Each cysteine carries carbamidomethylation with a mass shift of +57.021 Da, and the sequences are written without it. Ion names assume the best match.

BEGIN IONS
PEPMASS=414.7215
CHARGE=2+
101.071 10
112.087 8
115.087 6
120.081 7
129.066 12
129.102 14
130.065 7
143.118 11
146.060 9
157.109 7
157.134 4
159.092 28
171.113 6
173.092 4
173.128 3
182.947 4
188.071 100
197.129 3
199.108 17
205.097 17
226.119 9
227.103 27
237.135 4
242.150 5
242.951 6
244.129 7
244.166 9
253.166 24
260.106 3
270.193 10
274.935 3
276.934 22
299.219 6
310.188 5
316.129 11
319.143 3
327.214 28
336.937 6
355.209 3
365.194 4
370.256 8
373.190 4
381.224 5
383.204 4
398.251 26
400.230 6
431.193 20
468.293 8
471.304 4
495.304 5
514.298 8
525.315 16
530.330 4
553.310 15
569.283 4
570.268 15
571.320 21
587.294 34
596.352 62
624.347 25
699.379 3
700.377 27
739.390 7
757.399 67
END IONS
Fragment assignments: 205.097 -> y1, 431.193 -> y3, 587.294 -> y4, 700.377 -> y5, 757.399 -> y6, 129.066 -> b2, 242.150 -> b3, 398.251 -> b4, 495.304 -> b5, 624.347 -> b6, 316.129 -> y2-H2O, 569.283 -> y4-H2O, 570.268 -> y4-NH3, 739.390 -> y6-H2O, 381.224 -> b4-NH3, 101.071 -> a2, 370.256 -> a4, 596.352 -> a6, 327.214 -> internal GIR, 365.194 -> internal RPE-H2O, 383.204 -> internal RPE, 112.087 -> imm. R-NH3, 159.092 -> imm. W
Potential peptides:
1. AGIRPEW (prob. 99%)
Modifications: none
Elemental formula: C38H57N11O10
Calculated mass: 827.4290 Da
Precursor mass error: -0.7 ppm
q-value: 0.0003
Protein match: Malic enzyme (men-1, Q9U296)
Protein positions: 219-225
Measured neutral mass: 827.428 Da
Stretches of unproven order: none

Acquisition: Sampled organism(s): Caenorhabditis elegans. The sample was digested using chymotrypsin.